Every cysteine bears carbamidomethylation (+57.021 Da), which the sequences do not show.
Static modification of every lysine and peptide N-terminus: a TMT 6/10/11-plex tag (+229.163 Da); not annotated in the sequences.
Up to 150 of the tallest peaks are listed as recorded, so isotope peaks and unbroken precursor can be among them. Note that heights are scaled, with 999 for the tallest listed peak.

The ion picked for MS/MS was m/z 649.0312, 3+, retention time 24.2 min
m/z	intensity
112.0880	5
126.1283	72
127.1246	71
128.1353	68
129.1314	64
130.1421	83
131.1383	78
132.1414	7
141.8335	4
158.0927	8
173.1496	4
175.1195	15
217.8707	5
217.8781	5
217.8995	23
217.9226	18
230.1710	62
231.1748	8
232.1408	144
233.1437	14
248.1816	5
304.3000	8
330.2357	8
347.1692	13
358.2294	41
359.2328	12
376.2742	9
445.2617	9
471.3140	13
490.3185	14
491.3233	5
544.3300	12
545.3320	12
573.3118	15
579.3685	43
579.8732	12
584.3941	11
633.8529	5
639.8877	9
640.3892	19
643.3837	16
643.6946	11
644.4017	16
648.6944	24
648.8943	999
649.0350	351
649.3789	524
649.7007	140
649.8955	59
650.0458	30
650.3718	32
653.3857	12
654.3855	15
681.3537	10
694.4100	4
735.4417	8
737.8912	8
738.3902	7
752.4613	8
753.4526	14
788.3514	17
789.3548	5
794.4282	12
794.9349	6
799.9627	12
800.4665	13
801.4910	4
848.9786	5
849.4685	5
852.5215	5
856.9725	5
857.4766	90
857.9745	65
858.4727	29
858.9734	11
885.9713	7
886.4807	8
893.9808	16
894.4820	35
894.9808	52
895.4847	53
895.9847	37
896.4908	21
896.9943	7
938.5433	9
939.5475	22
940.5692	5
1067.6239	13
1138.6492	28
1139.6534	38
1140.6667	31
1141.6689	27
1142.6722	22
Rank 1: QLISEKPSQEDGR (99%)
Modifications: only the fixed ones | Formula: C77[13C]8H143N21[15N]2O28 | Calculated monoisotopic mass: 1944.0682 Da | Mass error: +1.8 ppm | Bond coverage: 9 of 12 | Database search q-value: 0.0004
Matched peaks: [(112.0880, "immonium R-NH3"), (126.1283, "tag reporter"), (127.1246, "tag reporter"), (128.1353, "tag reporter"), (129.1314, "tag reporter"), (130.1421, "tag reporter"), (131.1383, "tag reporter"), (132.1414, "tag reporter 13C"), (158.0927, "y1-NH3"), (175.1195, "y1"), (230.1710, "intact tag"), (231.1748, "intact tag 13C"), (232.1408, "y2"), (233.1437, "y2 13C"), (330.2357, "a1"), (347.1692, "y3"), (358.2294, "b1"), (359.2328, "b1 13C"), (471.3140, "b2"), (573.3118, "y8(2+)"), (579.3685, "b6(2+)"), (579.8732, "b6(2+) 13C"), (584.3941, "b3"), (649.0350, "precursor(3+)"), (681.3537, "y10(2+)"), (735.4417, "b9(2+)"), (737.8912, "y11(2+)"), (738.3902, "y11(2+) 13C"), (788.3514, "y7"), (789.3548, "y7 13C"), (794.4282, "y12(2+)"), (794.9349, "y12(2+) 13C"), (799.9627, "b10(2+)"), (800.4665, "b10(2+) 13C"), (857.4766, "b11(2+)"), (857.9745, "b11(2+) 13C"), (858.4727, "b11(2+) 13C2"), (858.9734, "b11(2+) 13C3")]

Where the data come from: The sample was sourced from Rattus norvegicus. Conditions of this sample: material: adenohypophysis; multiplexed conditions: negative control and GnRH (gonadorelin) treated. Digestion: trypsin. Acquisition: HCD on Q Exactive HF.